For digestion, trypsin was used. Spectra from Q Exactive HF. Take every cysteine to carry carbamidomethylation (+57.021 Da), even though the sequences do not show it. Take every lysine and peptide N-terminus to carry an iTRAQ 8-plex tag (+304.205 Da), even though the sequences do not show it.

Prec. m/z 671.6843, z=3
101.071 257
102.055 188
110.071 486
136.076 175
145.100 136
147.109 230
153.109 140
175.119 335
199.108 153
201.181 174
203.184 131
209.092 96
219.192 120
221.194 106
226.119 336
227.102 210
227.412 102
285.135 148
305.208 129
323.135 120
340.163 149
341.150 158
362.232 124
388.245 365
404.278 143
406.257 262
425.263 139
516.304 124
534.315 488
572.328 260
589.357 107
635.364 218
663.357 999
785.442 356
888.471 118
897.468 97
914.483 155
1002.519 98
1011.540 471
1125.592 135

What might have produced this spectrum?
TQEPQNPENVFHIR, high, 99%

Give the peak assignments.
101.071 → immonium Q
102.055 → immonium E
110.071 → immonium H
175.119 → y1
199.108 → internal EP-CO
209.092 → internal EP-H2O
226.119 → internal PQ
227.102 → internal EP
285.135 → internal FH
340.163 → internal PQN
406.257 → b1
425.263 → y3
516.304 → b2-H2O
534.315 → b2
572.328 → y4
635.364 → a3
663.357 → b3
785.442 → y6
888.471 → b5
897.468 → y7-NH3
914.483 → y7
1002.519 → b6
1011.540 → y8
1125.592 → y9